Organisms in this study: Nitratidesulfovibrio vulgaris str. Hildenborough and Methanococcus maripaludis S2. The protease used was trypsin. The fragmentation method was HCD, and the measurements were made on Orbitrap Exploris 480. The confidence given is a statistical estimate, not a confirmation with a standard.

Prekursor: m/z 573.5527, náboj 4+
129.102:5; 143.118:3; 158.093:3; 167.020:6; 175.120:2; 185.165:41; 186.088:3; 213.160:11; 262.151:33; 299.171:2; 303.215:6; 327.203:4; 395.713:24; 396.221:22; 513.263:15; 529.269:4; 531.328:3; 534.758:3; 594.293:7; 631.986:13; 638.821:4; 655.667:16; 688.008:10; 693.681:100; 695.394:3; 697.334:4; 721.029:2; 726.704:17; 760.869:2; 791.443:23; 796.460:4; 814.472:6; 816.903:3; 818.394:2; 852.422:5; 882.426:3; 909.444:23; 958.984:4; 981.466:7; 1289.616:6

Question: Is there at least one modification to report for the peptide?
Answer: No, there is none to report.

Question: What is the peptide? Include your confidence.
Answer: LVNALQDIRAEYDGTVRDSR, 99%

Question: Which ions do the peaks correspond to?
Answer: 158.093 [y1-NH3], 175.120 [y1], 185.165 [a2], 186.088 [int(NA)], 213.160 [b2], 262.151 [y2], 299.171 [int(NAL)], 327.203 [b3], 395.713 [y7++], 513.263 [y13+++], 534.758 [y9++], 594.293 [y15+++], 631.986 [y16+++], 655.667 [y17+++], 693.681 [y18+++], 726.704 [y19+++], 818.394 [y14-NH3++], 882.426 [y15-NH3++]

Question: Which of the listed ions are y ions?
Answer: y1, y2, y7, y9, y13, y15, y16, y17, y18 and y19.